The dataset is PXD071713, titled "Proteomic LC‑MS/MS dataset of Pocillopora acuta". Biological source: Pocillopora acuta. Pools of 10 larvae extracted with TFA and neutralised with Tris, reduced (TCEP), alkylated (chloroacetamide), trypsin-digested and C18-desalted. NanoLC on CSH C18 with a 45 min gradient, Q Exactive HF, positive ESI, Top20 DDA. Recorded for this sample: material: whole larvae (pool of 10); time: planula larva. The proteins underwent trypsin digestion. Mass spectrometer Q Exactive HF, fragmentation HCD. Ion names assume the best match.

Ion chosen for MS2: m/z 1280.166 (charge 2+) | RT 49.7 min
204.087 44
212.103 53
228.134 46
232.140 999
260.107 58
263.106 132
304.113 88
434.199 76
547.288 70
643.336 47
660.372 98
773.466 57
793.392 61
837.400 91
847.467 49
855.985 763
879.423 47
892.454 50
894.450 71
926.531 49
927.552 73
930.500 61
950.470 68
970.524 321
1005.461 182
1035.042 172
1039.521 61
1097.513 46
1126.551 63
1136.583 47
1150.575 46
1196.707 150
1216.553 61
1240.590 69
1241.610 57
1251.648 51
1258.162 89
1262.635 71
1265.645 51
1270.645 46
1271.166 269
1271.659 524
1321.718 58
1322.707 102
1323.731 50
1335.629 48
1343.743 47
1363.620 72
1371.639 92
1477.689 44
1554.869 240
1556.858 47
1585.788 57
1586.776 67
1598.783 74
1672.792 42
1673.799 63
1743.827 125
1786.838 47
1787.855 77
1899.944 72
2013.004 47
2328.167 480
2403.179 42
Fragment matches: y2 +GR = 232.140, y4 +SD = 434.199, y5 +L = 547.288, y6 +L = 660.372, y7 +I = 773.466, y11 = 1196.707, y12 +F = 1343.743, y14 +PN = 1554.869, y15²⁺ +R = 855.985, y18²⁺ +GGD = 970.524, y19²⁺ +E = 1035.042, b9 = 1005.461, b11 +PN = 1216.553, b12 +F = 1363.620, b15 +PNV = 1673.799, b15²⁺ = 837.400, b17 +LI = 1899.944, b17²⁺ = 950.470, b21 = 2328.167, y6-NH3 = 643.336, y15-NH3²⁺ = 847.467, a12 = 1335.629, precursor-H2O²⁺ = 1271.166, precursor-NH3²⁺ = 1271.659, PN internal = 212.103
Peptide matches:
1) LFTEEGGDRPNFPNVLILLSDGR (99%)
Modifications: none; Formula: C114H179N31O36; Calculated monoisotopic mass: 2558.3129 Da; Explained intensity: 67%; Bond coverage: 12 of 22; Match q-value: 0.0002; Order not shown by the fragments: L1-E4, G6-D8, P10-N11, P13-V15, S20-D21, G22-R23